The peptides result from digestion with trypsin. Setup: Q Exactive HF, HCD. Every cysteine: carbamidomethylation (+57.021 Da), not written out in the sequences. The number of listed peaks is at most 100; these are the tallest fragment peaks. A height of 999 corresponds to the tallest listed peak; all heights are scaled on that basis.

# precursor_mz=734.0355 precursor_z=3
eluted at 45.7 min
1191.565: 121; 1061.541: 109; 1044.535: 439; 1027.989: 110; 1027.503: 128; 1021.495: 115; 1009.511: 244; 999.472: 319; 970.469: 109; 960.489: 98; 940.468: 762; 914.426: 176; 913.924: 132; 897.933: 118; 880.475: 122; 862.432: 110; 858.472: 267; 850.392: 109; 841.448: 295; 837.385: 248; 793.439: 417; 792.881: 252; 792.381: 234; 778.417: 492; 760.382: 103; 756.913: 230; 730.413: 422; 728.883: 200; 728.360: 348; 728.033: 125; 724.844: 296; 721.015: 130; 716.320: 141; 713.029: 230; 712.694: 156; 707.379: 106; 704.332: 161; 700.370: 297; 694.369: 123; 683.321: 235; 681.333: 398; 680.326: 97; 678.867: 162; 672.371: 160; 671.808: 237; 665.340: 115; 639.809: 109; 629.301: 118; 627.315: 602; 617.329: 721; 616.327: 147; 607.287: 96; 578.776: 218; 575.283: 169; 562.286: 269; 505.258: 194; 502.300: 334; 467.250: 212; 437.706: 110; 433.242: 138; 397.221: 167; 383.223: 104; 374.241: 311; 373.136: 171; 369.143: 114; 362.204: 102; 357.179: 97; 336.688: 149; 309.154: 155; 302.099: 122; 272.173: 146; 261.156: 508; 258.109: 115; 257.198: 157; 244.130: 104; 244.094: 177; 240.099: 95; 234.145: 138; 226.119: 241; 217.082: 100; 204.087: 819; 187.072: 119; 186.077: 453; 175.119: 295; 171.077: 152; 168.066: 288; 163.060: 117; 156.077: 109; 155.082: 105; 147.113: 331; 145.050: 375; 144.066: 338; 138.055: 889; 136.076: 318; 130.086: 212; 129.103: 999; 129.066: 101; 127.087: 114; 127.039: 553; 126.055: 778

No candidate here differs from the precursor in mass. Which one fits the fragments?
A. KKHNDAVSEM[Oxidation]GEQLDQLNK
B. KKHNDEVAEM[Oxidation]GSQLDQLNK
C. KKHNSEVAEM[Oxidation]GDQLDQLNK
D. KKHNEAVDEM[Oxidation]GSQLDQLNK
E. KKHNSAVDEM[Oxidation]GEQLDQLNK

Selected: A, KKHNDAVSEM[Oxidation]GEQLDQLNK.

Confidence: 99%
Fragment ions: 129.103 is b2 2+; 130.086 is y1-NH3; 147.113 is y1; 244.130 is y2-NH3; 257.198 is b2; 261.156 is y2; 357.179 is internal QLD; 374.241 is y3; 397.221 is b7 2+; 502.300 is y4; 505.258 is b9 2+; 578.776 is b10 2+; 607.287 is b11 2+; 617.329 is y5; 671.808 is b12 2+; 694.369 is b6; 704.332 is y12 2+; 712.694 is prec-CH4SO 3+; 713.029 is prec-CH4SO 3+ iso1; 728.033 is prec-H2O 3+; 728.360 is prec-NH3 3+; 730.413 is y6; 792.381 is b14 2+; 792.881 is b14 2+ iso1; 793.439 is b7; 841.448 is y7-NH3; 858.472 is y7; 880.475 is b8; 913.924 is b16 2+; 914.426 is b16 2+ iso1; 970.469 is b17 2+; 1009.511 is b9; 1027.989 is y18-NH3 2+; 1044.535 is y9; 1191.565 is y10